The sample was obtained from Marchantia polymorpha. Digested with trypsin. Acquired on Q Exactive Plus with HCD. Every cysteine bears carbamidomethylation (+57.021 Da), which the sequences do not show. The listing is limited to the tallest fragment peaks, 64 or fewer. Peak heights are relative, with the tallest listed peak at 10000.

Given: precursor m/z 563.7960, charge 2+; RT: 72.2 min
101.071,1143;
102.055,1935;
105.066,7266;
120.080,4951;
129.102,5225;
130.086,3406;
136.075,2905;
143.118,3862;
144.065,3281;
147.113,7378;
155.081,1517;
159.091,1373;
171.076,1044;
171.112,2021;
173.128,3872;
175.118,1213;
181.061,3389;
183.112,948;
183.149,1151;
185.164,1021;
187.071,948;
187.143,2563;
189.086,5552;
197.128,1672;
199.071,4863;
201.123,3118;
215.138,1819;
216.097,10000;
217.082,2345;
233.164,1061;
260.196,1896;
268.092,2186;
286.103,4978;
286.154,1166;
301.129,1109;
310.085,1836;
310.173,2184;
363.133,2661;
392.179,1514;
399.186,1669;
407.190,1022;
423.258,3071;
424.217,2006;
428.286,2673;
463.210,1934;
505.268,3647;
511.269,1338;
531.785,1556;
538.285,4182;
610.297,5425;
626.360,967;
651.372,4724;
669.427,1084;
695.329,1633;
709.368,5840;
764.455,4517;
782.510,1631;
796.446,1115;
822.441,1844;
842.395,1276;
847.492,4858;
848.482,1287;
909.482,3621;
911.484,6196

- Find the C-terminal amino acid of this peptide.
  K, that is, lysine.

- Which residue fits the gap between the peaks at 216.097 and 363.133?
  Measured gap 147.036 versus residue mass 147.035: a match to methionine (M) with oxidation.

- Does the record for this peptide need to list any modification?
  Yes. To be listed: oxidation on M3.

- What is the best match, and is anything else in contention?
  SQM[+15.9949]IIDYLK
How sure: 99%

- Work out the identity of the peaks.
  216.097 (b2); 147.113 (y1); 911.484 (y7); 129.102 (y1-18); 199.071 (b2-17); 847.492 (y7-64); 651.372 (y5); 764.455 (y6); 538.285 (y4); 505.268 (int IIDY); 130.086 (y1-17); 423.258 (y3); 136.075 (Imm-Y); 363.133 (b3); 260.196 (y2); 392.179 (int IDY); 511.269 (y8-18^2+); 101.071 (Imm-Q)

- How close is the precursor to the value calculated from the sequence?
  Using the theoretical m/z of 563.7943, one obtains an error of +3.1 ppm.

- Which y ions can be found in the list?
  y1, y2, y3, y4, y5, y6 and y7.

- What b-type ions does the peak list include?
  b2 and b3.